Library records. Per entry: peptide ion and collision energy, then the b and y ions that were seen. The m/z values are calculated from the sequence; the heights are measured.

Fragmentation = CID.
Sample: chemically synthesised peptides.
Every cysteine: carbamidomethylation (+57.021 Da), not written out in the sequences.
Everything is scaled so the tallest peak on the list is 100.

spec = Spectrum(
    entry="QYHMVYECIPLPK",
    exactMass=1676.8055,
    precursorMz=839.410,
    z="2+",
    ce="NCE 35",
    ms2={
    244.166: (8, "y(2)"),
    357.250: (1, "y(3)"),
    411.684: (14, "b(6)^2+"),
    429.188: (9, "b(3)"),
    454.302: (29, "y(4)"),
    560.229: (10, "b(4)"),
    567.386: (6, "y(5)"),
    612.762: (3, "b(9)^2+"),
    625.320: (2, "y(10)^2+"),
    659.297: (19, "b(5)"),
    661.289: (5, "b(10)^2+"),
    693.849: (100, "y(11)^2+"),
    717.831: (2, "b(11)^2+"),
    727.417: (20, "y(6)"),
    766.357: (7, "b(12)^2+"),
    775.381: (28, "y(12)^2+"),
    822.360: (44, "b(6)"),
    856.460: (21, "y(7)"),
    951.403: (5, "b(7)"),
    1019.523: (73, "y(8)"),
    1111.434: (5, "b(8)"),
    1118.591: (43, "y(9)"),
    1224.518: (25, "b(9)"),
    1249.632: (31, "y(10)"),
    1386.691: (12, "y(11)"),
    1434.654: (13, "b(11)")
}
)

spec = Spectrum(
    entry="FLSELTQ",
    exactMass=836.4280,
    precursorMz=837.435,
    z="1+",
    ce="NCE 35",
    ms2={
    248.124: (4, "y(2)"),
    261.160: (6, "b(2)"),
    348.192: (4, "b(3)"),
    361.208: (13, "y(3)"),
    477.234: (28, "b(4)"),
    490.251: (9, "y(4)"),
    577.283: (23, "y(5)"),
    590.318: (74, "b(5)"),
    690.367: (4, "y(6)"),
    691.366: (100, "b(6)")
}
)

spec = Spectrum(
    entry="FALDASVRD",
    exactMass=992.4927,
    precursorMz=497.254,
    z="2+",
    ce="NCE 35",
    ms2={
    219.113: (51, "b(2)"),
    290.146: (9, "y(2)"),
    332.197: (17, "b(3)"),
    388.201: (18, "y(7)^2+"),
    389.214: (11, "y(3)"),
    423.719: (2, "y(8)^2+"),
    430.735: (51, "b(8)^2+"),
    447.224: (26, "b(4)"),
    476.246: (47, "y(4)"),
    518.261: (12, "b(5)"),
    547.283: (41, "y(5)"),
    605.293: (6, "b(6)"),
    662.310: (68, "y(6)"),
    704.361: (3, "b(7)"),
    775.394: (100, "y(7)"),
    846.432: (8, "y(8)"),
    860.462: (3, "b(8)")
}
)